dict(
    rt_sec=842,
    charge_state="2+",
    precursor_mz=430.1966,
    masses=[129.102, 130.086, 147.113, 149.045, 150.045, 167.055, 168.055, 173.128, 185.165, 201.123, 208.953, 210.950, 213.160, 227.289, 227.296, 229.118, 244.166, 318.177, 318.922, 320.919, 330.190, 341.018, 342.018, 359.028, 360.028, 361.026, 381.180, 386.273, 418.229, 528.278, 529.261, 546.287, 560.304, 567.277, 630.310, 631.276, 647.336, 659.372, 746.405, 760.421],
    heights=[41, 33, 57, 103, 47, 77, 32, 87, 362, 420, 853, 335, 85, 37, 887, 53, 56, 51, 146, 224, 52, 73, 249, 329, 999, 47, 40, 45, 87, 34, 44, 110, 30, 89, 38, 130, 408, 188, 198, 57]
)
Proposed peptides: no reliable match

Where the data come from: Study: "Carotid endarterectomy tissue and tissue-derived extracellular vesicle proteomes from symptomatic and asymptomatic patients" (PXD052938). Biological source: Homo sapiens. The digestion used trypsin. Fragment spectra were generated by HCD and measured on Orbitrap Exploris 480.